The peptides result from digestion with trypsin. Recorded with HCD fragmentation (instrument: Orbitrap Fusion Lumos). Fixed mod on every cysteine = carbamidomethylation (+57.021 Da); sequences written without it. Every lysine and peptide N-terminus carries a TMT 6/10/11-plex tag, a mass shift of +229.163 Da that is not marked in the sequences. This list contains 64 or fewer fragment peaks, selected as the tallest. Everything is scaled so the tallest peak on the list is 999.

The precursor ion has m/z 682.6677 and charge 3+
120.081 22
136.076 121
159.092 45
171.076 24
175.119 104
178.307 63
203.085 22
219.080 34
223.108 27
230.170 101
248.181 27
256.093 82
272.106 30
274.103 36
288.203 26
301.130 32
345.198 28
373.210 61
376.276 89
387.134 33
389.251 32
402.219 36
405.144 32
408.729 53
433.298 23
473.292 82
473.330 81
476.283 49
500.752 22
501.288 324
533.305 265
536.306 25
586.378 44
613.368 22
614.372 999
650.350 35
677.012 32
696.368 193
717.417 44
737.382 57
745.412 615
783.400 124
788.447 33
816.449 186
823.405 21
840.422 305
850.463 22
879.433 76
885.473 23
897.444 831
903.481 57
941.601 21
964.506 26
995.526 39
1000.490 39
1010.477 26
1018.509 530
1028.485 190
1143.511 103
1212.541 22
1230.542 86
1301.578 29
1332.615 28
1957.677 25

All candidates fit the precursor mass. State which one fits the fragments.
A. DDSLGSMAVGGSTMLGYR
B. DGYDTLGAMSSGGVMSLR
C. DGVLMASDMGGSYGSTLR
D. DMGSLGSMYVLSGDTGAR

C.

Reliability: 99%
Interpreted peaks: y1 175.119, y2 288.203, y3 389.251, y4 476.283, y5 533.305, y6 696.368, y7 783.400, y8 840.422, y9 897.444, y10 1028.485, y11 1143.511, y12 1230.542, y13 1301.578, b1 345.198, b2 402.219, b3 501.288, b4 614.372, b5 745.412, b6 816.449, b7 903.481, b8 1018.509, y9-H2O 879.433, y10-H2O 1010.477, y12-H2O 1212.541, b7-H2O 885.473, b8-H2O 1000.490, b12-H2O 1332.615, a3 473.292, a4 586.378, a5 717.417, MA internal 203.085, ASD-H2O internal 256.093, ASD internal 274.103, MASD internal 405.144, immonium Y 136.076, tag ion 230.170